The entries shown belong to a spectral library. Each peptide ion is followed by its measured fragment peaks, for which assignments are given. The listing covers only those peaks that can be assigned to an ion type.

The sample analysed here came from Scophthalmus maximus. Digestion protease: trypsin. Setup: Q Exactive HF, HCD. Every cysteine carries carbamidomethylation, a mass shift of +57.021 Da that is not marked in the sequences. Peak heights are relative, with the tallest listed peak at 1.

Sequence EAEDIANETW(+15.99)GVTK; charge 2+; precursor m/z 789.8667
```text
mass=129.102;height=0.13 = y(1)-H2O
mass=130.085;height=0.07 = y(1)-NH3
mass=147.113;height=0.17 = y(1)
mass=173.092;height=0.16 = a(2)
mass=183.076;height=0.20 = b(2)-H2O
mass=201.087;height=0.20 = b(2)
mass=201.122;height=0.10 = internal-VT
mass=227.064;height=0.05 = internal-ED-H2O
mass=245.076;height=0.17 = internal-ED
mass=248.161;height=0.27 = y(2)
mass=299.169;height=0.06 = internal-IAN
mass=312.114;height=0.11 = b(3)-H2O
mass=316.113;height=0.09 = internal-AED
mass=330.126;height=0.09 = b(3)
mass=404.251;height=0.17 = y(4)
mass=427.146;height=0.41 = b(4)-H2O
mass=445.155;height=0.29 = b(4)
mass=530.245;height=0.12 = a(5)
mass=540.226;height=0.08 = b(5)-H2O
mass=558.235;height=0.08 = b(5)
mass=588.314;height=0.13 = y(5)-H2O
mass=606.317;height=0.10 = y(5)
mass=707.374;height=0.24 = y(6)
mass=781.358;height=0.09 = precursor-NH3²⁺
mass=818.402;height=0.05 = y(7)-H2O
mass=836.415;height=0.18 = y(7)
mass=933.421;height=0.06 = y(8)-NH3
mass=950.459;height=0.55 = y(8)
mass=1004.458;height=0.11 = y(9)-NH3
mass=1021.494;height=1.00 = y(9)
mass=1134.579;height=0.19 = y(10)
mass=1249.608;height=0.23 = y(11)
```
How sure: 0.90

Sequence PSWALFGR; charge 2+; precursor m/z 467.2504
```text
mass=120.081;height=0.24 = Imm-F
mass=157.097;height=0.38 = a(2)
mass=159.091;height=0.36 = Imm-W
mass=175.119;height=0.14 = y(1)
mass=185.092;height=0.29 = b(2)
mass=366.694;height=0.06 = y(6)-NH3²⁺
mass=379.210;height=0.15 = y(3)
mass=442.211;height=0.06 = b(4)
mass=492.291;height=0.26 = y(4)
mass=563.330;height=0.61 = y(5)
mass=749.410;height=0.93 = y(6)
mass=818.435;height=0.07 = y(7)-H2O
mass=836.440;height=1.00 = y(7)
```
How sure: 0.99

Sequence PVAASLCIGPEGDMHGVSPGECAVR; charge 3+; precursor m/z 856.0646
```text
mass=110.072;height=0.12 = Imm-H
mass=133.043;height=0.05 = Imm-C(cam)
mass=169.133;height=0.97 = a(2)
mass=175.119;height=0.10 = y(1)
mass=197.128;height=0.56 = b(2)
mass=268.166;height=0.47 = b(3)
mass=311.207;height=0.07 = a(4)
mass=339.203;height=0.29 = b(4)
mass=408.224;height=0.07 = b(5)-H2O
mass=426.235;height=0.18 = b(5)
mass=505.254;height=0.06 = y(4)
mass=511.322;height=0.05 = a(6)
mass=521.310;height=0.14 = b(6)-H2O
mass=539.317;height=0.07 = b(6)
mass=584.781;height=0.17 = y(11)²⁺
mass=650.298;height=0.11 = y(12)²⁺
mass=681.342;height=0.05 = b(7)-H2O
mass=699.350;height=0.09 = b(7)
mass=736.322;height=0.09 = y(14)²⁺
mass=768.352;height=0.05 = b(15)²⁺
mass=788.372;height=0.39 = y(7)
mass=812.435;height=0.07 = b(8)
mass=849.372;height=0.37 = y(16)²⁺
mass=850.063;height=0.06 = precursor-H2O³⁺
mass=868.877;height=0.07 = y(17)-H2O²⁺
mass=875.405;height=0.41 = y(8)
mass=877.885;height=1.00 = y(17)²⁺
mass=934.428;height=0.31 = y(18)²⁺
mass=974.476;height=0.10 = y(9)
mass=1005.443;height=0.04 = y(19)-H2O²⁺
mass=1005.930;height=0.11 = y(19)-NH3²⁺
mass=1014.442;height=0.54 = y(19)²⁺
mass=1031.492;height=0.41 = y(10)
mass=1070.995;height=0.28 = y(20)²⁺
mass=1114.509;height=0.42 = y(21)²⁺
mass=1150.024;height=0.31 = y(22)²⁺
mass=1168.558;height=0.12 = y(11)
mass=1177.027;height=0.04 = y(23)-NH3²⁺
mass=1185.537;height=0.72 = y(23)²⁺
mass=1235.075;height=0.09 = y(24)²⁺
mass=1267.602;height=0.05 = b(13)
mass=1299.601;height=0.10 = y(12)
mass=1697.751;height=0.04 = y(16)
mass=1754.757;height=0.09 = y(17)
```
How sure: 0.99